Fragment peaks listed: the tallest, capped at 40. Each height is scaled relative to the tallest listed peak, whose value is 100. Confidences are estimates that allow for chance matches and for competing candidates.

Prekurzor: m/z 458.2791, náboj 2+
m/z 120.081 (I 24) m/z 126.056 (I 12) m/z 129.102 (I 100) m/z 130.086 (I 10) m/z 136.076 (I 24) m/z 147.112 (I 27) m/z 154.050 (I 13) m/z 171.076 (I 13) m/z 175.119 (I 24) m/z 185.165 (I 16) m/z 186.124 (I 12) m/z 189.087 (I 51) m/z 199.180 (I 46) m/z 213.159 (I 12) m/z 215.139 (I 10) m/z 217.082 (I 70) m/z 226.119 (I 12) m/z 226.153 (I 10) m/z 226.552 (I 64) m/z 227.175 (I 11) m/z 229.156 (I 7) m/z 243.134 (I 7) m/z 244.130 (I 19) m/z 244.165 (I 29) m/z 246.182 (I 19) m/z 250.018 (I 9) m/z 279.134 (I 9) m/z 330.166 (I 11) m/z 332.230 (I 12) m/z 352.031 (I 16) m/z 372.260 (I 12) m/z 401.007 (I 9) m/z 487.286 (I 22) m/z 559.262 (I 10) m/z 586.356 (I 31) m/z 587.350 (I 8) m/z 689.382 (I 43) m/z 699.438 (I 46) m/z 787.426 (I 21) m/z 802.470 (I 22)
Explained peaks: y1 at 147.112; y6 at 689.382; y7 at 802.470; b2 at 227.175; y1-18 at 129.102; y1-17 at 130.086; y2-17 at 244.130; y5-17 at 559.262; a2 at 199.180
Assignment: LLIEVSNK (40%); else IIEIDGKK (15%); else ILESVNIK (5%)
Neutral mass: 914.544 Da

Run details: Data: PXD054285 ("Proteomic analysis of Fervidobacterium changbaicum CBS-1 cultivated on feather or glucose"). Biological source: Fervidobacterium changbaicum. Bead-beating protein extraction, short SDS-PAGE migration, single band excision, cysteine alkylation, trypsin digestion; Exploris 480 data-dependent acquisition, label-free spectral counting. Conditions of this sample: strain: CBS-1; genome: CP026721. The digestion used trypsin. Mass spectrometer: Orbitrap Exploris 480.